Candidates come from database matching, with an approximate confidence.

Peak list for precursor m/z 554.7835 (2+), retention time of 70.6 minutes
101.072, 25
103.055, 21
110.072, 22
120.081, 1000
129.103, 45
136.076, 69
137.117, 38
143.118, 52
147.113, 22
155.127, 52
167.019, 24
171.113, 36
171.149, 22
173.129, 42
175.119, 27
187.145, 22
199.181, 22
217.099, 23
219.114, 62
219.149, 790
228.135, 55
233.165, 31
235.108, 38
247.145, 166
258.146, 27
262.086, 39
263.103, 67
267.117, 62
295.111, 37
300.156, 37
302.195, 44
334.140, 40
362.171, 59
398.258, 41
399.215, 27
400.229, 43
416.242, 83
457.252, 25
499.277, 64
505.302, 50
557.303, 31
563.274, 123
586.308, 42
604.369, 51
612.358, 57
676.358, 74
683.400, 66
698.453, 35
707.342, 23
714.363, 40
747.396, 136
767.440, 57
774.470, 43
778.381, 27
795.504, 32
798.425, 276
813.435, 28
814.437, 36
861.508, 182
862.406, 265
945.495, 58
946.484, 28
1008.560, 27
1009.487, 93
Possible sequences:
1. VFDAIM[Oxidation]NFK[Label:13C(6)15N(2)], probability 99%
Mods: oxidation on M6 and a heavy SILAC label on K9
Precursor mass error: +0.9 ppm
Matched intensity: 65%
Bonds covered: 8 of 8
Protein: Elongation factor 2 (EEF2, P13639)
Protein positions: 300-308
Neutral mass: 1107.552 Da
Residues whose order the peaks leave open: none
Annotation: imm. F (120.081), y1-H2O (137.117), y1 (155.127), a2 (219.149), internal-FD-CO (235.108), b2 (247.145), internal-M[Oxidation]N (262.086), internal-FD (263.103), internal-DAI (300.156), y2 (302.195), internal-FDA (334.140), b3 (362.171), y3-NH3 (399.215), y3 (416.242), y4-CH4SO (499.277), y4 (563.274), y5-CH4SO (612.358), y5 (676.358), y6-CH4SO (683.400), y6 (747.396), y7-CH4SO (798.425), y8-CH4SO (945.495), y8 (1009.487)

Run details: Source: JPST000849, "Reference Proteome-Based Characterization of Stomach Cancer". The sample was taken from Homo sapiens. Quantitative proteomic characterization of stomach (gastric) cancer cell lines using a SILAC-labelled reference proteome as an internal standard. Several gastric cancer cell lines (SNU-1, SNU-5, SNU-16, MKN-45, MKN-74) were analysed with replicates and peptide fractionation. Protease used: trypsin. Spectra from Q Exactive, fragmentation method HCD.